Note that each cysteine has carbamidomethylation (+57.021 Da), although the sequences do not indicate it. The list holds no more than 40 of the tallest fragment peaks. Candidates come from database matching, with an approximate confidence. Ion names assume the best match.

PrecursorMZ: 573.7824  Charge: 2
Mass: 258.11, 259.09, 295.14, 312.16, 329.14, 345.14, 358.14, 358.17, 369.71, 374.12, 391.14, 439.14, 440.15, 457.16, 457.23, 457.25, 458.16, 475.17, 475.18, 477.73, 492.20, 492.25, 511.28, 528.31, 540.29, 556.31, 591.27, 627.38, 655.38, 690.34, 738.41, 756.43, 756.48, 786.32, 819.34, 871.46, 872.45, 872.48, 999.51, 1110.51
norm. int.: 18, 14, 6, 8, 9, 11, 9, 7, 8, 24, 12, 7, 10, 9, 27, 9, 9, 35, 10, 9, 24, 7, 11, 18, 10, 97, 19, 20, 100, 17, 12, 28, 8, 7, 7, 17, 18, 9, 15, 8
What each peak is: 258.11: y2-18, 259.09: y2-17, 345.14: internal TDQ, 358.17: b3, 369.71: b7-18^2, 374.12: y3-17, 391.14: y3, 457.23: b4, 475.17: y4-17, 492.20: y4, 528.31: a5, 556.31: b5, 591.27: y5, 627.38: a6, 655.38: b6, 690.34: y6, 738.41: b7-18, 756.43: b7, 871.46: b8, 999.51: b9
Proposed sequence: KNDVVVTDQE
Match confidence: very strong
Precursor mass error: -5.4 ppm
Explained intensity: 74%
Backbone bonds with an ion: 7 of 9
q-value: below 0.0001
Protein match: Trigger factor (tig, B8GX17)
Position in protein: 369-378
Precursor neutral mass: 1145.550 Da
Residues the ladder does not order: K1-D3

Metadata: The sample analysed here came from Caulobacter vibrioides NA1000. Sample conditions: strain: NA1000; medium: PYE. Digested with trypsin. Run on timsTOF Pro.